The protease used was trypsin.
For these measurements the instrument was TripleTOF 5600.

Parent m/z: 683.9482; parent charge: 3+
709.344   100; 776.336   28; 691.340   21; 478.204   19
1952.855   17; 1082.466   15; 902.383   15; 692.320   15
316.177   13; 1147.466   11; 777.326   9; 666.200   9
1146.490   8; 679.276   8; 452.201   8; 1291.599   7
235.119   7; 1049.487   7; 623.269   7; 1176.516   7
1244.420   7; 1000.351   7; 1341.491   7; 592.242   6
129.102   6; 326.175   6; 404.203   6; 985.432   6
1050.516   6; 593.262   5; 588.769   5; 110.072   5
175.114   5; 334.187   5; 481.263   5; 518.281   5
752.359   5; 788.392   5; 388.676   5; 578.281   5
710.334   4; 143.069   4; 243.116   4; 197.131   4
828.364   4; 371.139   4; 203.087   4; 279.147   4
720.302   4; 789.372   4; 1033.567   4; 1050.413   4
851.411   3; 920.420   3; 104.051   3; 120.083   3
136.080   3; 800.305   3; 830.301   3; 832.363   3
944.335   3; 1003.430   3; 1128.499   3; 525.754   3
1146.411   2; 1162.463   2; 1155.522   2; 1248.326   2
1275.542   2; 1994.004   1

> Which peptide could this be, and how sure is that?
HPVFNGGPPM[+15.9949]GS[+79.9663]PSNGMDR
Certainty: very high
Alternative assignments: none found

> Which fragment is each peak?
y4 478.204, y5 +N 592.242, y6 +S 679.276, y7 +P 776.336, y7^2 388.676, y9 +GS[+79.9663] 1000.351, y11 +PM[+15.9949] 1244.420, y12 +P 1341.491, b2 +HP 235.119, b3 +V 334.187, b4 +F 481.263, b7 +NGG 709.344, b10^2 +PPM[+15.9949] 525.754, y9-98 902.383, b3-18 316.177, b5-17 578.281, b7-18 691.340, b7-17 692.320, b8-18 788.392, b8-17 789.372, b12-98 1176.516, b12-98^2 588.769, immonium M 104.051, immonium H 110.072, immonium F 120.083

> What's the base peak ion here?
m/z 709.344 = b7; the first 7 residues (HPVFNGG), charge 1+.

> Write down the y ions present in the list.
y4, y5, y6, y7, y9, y11 and y12.

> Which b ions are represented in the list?
b2, b3, b4, b7 and b10.